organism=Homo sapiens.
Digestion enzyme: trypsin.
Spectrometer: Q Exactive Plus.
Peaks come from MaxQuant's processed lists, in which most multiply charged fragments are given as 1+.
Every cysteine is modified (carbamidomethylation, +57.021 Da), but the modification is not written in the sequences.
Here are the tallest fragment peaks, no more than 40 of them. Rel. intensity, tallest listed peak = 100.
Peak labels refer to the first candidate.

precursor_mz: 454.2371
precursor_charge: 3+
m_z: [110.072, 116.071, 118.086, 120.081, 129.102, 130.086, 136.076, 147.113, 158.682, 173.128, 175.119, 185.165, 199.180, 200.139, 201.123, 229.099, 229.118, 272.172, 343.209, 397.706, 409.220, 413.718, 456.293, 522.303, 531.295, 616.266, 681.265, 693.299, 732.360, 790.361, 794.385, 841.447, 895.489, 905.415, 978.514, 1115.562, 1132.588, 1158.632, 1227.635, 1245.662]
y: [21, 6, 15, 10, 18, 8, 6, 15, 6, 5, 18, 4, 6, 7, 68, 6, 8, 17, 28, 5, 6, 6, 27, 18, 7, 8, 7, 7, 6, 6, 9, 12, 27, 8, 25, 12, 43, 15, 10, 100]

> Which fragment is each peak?
y1 175.119, y2 272.172, y3 343.209, y4 456.293, y8 841.447, y9 978.514, y11 1132.588, y12 1245.662, b2 229.118, b9 905.415, y11-NH3 1115.562, a2 201.123, H immonium 110.072

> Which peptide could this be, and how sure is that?
DLGPHAEGQLAPR
Confidence: confident